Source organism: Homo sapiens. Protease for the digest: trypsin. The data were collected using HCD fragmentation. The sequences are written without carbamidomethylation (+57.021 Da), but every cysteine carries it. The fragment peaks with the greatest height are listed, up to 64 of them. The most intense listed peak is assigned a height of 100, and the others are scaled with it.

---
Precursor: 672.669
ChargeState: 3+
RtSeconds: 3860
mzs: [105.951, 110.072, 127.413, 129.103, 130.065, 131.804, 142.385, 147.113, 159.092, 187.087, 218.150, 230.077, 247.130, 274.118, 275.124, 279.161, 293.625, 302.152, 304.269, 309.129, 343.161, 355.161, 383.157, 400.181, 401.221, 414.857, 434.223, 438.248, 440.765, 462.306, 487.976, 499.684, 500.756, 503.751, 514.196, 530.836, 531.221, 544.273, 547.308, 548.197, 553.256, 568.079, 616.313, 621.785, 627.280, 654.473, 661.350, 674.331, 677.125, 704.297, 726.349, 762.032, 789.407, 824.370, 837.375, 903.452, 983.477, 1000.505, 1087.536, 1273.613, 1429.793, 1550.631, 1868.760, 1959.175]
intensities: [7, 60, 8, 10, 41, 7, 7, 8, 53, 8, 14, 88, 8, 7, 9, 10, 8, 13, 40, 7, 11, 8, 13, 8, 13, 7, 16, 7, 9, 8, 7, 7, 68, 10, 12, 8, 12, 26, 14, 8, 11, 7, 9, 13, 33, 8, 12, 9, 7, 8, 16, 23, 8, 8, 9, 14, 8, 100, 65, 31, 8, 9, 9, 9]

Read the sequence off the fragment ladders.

Charge 3+ and m/z 672.669 put the neutral mass of the precursor at 2014.985 Da.

y series, C-terminal residue first, counted from water plus a proton (19.018):
y1 147.113: +128.095 = K
y2 218.150: +71.037 = A
y4 434.223: +216.073 = a gap that may be D + T, or E + S (this step gives no order)
y5 547.308: +113.085 = L/I
y6 661.350: +114.042 = N
y7 789.407: +128.057 = Q
y8 903.452: +114.045 = N
y9 1000.505: +97.053 = P
y10 1087.536: +87.031 = S
y11 1273.613: +186.077 = W
Beyond the last y ion, up to the whole peptide (MH+): 742.38 = an unresolved gap

From the N-terminus, the b series, with one proton (1.007) as its origin:
b2 230.077: +229.070 = a gap that may be D + N (this step gives no order)
b3 343.161: +113.084 = L/I
b4 400.181: +57.020 = G
b5 531.221: +131.040 = M

The complement of y 1273.613 lies 212.17 from b 531.221: a gap that may be L/I + V (this step gives no order)

From these steps alone: [229.070 Da]LGM[212.17 Da]WSPNQNL[216.073 Da]AK. L = Leu or Ile.

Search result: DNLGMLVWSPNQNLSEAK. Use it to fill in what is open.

229.070: DN, 229.070 by calculation
212.17: LV, 212.152 by calculation
216.073: SE, 216.075 by calculation
Calculated mass 2014.978 Da; observed 2014.985 Da.

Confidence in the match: 98%
Annotation: {"y(1)-18": 129.103, "y(1)": 147.113, "immonium W": 159.092, "y(2)": 218.150, "b(2)": 230.077, "int. WS": 274.118, "int. LGM": 302.152, "b(3)": 343.161, "b(4)-17": 383.157, "b(4)": 400.181, "int. GMLV": 401.221, "y(4)": 434.223, "y(9)^2": 500.756, "b(5)-17": 514.196, "b(5)": 531.221, "y(10)^2": 544.273, "y(5)": 547.308, "b(6)-17": 627.280, "y(6)": 661.350, "b(7)-17": 726.349, "y(7)": 789.407, "y(8)": 903.452, "y(9)-17": 983.477, "y(9)": 1000.505, "y(10)": 1087.536, "y(11)": 1273.613}